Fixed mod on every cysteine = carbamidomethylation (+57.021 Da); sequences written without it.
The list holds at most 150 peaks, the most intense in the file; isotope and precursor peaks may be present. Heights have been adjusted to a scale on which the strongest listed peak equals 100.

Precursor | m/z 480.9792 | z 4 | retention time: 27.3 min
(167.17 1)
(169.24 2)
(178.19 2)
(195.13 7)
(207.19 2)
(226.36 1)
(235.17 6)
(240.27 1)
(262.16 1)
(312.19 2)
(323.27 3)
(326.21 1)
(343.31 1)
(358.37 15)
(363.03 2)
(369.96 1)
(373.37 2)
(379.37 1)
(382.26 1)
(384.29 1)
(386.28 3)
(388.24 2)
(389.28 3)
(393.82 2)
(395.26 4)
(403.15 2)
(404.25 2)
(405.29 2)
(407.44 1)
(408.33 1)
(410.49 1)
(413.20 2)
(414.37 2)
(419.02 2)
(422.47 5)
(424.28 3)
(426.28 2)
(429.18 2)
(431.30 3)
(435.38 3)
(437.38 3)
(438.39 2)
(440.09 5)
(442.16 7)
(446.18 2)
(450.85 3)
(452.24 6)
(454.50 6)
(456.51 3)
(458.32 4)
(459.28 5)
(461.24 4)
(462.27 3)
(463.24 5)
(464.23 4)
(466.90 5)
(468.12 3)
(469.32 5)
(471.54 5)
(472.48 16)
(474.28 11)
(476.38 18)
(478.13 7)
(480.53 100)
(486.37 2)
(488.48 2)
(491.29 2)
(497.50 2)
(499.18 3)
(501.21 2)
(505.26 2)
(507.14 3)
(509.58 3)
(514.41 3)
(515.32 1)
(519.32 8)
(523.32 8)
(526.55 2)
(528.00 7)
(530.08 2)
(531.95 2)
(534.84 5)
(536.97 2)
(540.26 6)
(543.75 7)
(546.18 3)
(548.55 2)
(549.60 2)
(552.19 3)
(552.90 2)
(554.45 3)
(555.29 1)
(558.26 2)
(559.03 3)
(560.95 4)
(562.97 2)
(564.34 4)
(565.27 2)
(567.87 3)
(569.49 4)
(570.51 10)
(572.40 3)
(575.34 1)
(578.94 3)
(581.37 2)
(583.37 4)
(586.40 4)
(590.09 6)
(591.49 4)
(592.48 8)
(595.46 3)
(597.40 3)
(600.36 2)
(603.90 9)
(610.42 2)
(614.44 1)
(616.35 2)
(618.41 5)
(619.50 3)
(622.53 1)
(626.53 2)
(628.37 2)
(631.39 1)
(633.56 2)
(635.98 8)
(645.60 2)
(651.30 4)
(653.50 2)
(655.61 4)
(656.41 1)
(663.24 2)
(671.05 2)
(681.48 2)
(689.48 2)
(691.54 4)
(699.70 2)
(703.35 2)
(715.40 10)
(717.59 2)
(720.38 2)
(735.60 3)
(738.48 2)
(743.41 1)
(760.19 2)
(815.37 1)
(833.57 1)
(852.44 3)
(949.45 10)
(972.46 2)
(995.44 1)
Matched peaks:
  358.37 y6++
  949.45 y8
  715.40 y6
  603.90 b11++
  592.48 y10++
  523.32 b5
  635.98 y11++
  519.32 y4
  543.75 y9++
  195.13 b2
  452.24 b4
  618.41 y5
  651.30 b6
  386.28 y3-H2O
  852.44 y7
  735.60 y13++
  323.27 b3
  619.50 y5 M+1
  404.25 y3
  505.26 b5-H2O
  720.38 b7-H2O
  600.36 y5-H2O
  972.46 b9
  167.17 a2
  262.16 b5++
  326.21 b6++
ID: GHQEAQSPHPHPVDQEK
Match confidence: 0.99
Competing matches: none close
Mods: none | Elemental formula: C81H121N27O28 | Error: +0.1 ppm | Cleavages seen: 13 of 16 | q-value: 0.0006 | Source protein: Fetuin-B (FETUB, A0A6J0V010) | Protein positions: 328-344 | Protein's organism: Pogona vitticeps | Measured neutral mass: 1919.888 Da

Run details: The sample was obtained from Pogona vitticeps. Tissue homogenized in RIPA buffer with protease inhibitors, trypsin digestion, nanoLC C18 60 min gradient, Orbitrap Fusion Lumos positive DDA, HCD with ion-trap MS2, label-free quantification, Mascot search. The peptides come from proteins digested with trypsin. Measurements were performed with Orbitrap Fusion Lumos as the instrument. The fragment scans are low resolution (about ±0.5 m/z).